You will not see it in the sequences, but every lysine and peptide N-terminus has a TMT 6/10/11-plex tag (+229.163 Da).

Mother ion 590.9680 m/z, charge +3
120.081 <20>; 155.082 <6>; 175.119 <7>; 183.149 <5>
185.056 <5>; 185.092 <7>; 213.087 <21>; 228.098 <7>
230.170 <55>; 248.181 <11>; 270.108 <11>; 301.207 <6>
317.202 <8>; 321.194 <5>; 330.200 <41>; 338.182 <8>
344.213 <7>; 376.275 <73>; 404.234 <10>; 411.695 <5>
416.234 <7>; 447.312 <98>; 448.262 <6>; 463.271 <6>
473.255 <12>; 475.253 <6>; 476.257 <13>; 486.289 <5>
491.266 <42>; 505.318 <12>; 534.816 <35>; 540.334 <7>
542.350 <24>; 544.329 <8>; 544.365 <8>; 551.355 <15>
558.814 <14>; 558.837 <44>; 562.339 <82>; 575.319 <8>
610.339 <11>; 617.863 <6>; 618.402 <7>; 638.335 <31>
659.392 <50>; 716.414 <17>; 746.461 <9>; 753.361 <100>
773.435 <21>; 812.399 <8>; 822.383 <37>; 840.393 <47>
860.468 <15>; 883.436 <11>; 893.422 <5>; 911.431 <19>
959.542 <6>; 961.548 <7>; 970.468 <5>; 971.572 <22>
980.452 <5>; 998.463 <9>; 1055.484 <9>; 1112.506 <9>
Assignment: SSSFDSASGGPDAK - high
Modifications: only the fixed ones | Calculated monoisotopic mass: 1769.8838 Da | Intensity explained: 74% | Backbone bonds with an ion: 13 of 13 | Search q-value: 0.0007 | Protein match: Breast carcinoma-amplified sequence 3 homolog (rudhira, Q8SY41) | Position in protein: 368-381 | Taxon: Drosophila melanogaster | Observed mass: 1769.882 Da
Assigned peaks: {"y1": 376.275, "y2": 447.312, "y3": 562.339, "y4": 659.392, "y4^2": 330.200, "y5": 716.414, "y6": 773.435, "y7": 860.468, "b1": 317.202, "b2": 404.234, "b3": 491.266, "b4": 638.335, "b5": 753.361, "b6": 840.393, "b7": 911.431, "b8": 998.463, "b9": 1055.484, "b10": 1112.506, "y3-18": 544.329, "y4-18^2": 321.194, "b3-18": 473.255, "b6-18": 822.383, "b7-18": 893.422, "b8-18": 980.452, "a3": 463.271, "a4": 610.339, "a6": 812.399, "a7": 883.436, "a8": 970.468, "internal GP": 155.082, "internal PD-28": 185.092, "internal PD": 213.087, "internal GPD": 270.108, "imm. F": 120.081, "tag ion": 230.170}

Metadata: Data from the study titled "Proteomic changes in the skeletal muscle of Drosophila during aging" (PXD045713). The biological source of the sample is Drosophila melanogaster. Thoraces (50 per sample) homogenised in 8 M urea, LysC/trypsin digestion, TMT 10-plex labelling, pooled, basic pH reverse-phase fractionation, acidic pH C18 nanoLC-MS/MS on Orbitrap Fusion, data-dependent HCD. Recorded for this sample: run type: fraction series; strain: w1118; material: thorax (skeletal muscle), male; mixed conditions: age 1 week and 8 weeks; fraction: 7. Proteins were cut into peptides with trypsin. Acquisition: HCD on Orbitrap Fusion.